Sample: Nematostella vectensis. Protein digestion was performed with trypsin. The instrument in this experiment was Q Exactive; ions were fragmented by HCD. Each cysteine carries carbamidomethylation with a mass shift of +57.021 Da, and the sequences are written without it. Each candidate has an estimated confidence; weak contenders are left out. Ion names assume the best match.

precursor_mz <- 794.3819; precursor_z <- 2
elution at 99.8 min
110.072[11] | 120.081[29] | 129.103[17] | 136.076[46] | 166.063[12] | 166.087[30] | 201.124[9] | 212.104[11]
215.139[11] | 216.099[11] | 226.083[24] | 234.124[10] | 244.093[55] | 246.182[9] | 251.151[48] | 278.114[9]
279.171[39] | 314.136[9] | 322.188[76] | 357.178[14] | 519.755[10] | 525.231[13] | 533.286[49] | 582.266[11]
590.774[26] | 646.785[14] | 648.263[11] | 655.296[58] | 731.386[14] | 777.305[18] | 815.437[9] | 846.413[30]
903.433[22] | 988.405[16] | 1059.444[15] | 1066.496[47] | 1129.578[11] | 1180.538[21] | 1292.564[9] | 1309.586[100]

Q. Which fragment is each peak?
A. 166.087 -> y1 +F, 279.171 -> y2 +I, 251.151 -> b2 +IH, 322.188 -> b3 +A, 533.286 -> b5 +PN, 731.386 -> b7 +PT, 846.413 -> b8 +D, 903.433 -> b9 +G, 1066.496 -> b10 +Y, 1180.538 -> b11 +N, 590.774 -> b11^2, 1309.586 -> b12 +E, 655.296 -> b12^2, 582.266 -> b11-NH3^2, 1292.564 -> b12-NH3, 646.785 -> b12-NH3^2, 212.104 -> internal-PN, 216.099 -> internal-NE-CO, 226.083 -> internal-NE-H2O, 244.093 -> internal-NE, 278.114 -> internal-YN, 314.136 -> internal-PTD, 357.178 -> internal-NEI, 525.231 -> internal-PNPTD, 648.263 -> internal-PTDGYN, 110.072 -> imm H, 120.081 -> imm F, 136.076 -> imm Y

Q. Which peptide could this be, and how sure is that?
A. {"IHAPNPTDGYNEIF": "very high"}

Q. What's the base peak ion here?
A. At m/z 1309.586: b12, corresponding to the first 12 residues (IHAPNPTDGYNE), charge 1+.

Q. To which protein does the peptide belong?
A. Uncharacterized protein (NEMVEDRAFT_v1g243058, A7S5T2), residues 182 to 195.

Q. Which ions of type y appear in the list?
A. y1 and y2.